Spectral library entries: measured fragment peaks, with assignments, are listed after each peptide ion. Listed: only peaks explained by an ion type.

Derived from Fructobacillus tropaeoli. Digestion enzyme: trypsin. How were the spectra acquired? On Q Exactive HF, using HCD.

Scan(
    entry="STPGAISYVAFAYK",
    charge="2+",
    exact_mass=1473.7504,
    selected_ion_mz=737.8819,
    peak_list=[
    (70.066,100,"immonium P"),
    (72.081,16,"immonium V"),
    (74.061,4,"immonium T"),
    (84.081,6,"immonium K-NH3"),
    (86.097,33,"immonium L/I"),
    (120.081,9,"immonium F"),
    (127.087,7,"int PG-CO"),
    (129.102,12,"y1-H2O"),
    (130.087,8,"y1-NH3"),
    (136.076,13,"immonium Y"),
    (143.118,5,"int VA-CO"),
    (147.113,18,"y1"),
    (155.081,45,"int PG"),
    (161.092,19,"a2"),
    (171.113,7,"int VA"),
    (173.129,5,"int IS-CO"),
    (189.087,14,"b2"),
    (201.124,4,"int IS"),
    (219.113,3,"int AF"),
    (226.119,90,"int PGA"),
    (242.150,3,"int GAI"),
    (254.149,10,"int AIS-H2O"),
    (268.129,2,"b3-H2O"),
    (272.160,12,"int AIS"),
    (290.149,3,"int AFA"),
    (310.176,13,"y2"),
    (339.202,19,"int PGAI"),
    (350.172,3,"int SYV"),
    (363.203,2,"y3-H2O"),
    (381.213,14,"y3"),
    (389.220,2,"int VAFA"),
    (396.188,2,"b5-H2O"),
    (414.198,3,"b5"),
    (421.206,4,"int SYVA"),
    (426.234,5,"int PGAIS"),
    (528.281,8,"y4"),
    (599.318,11,"y5"),
    (643.847,5,"y12(2+)"),
    (698.384,4,"y6")
]
)
Assignment confidence: 99%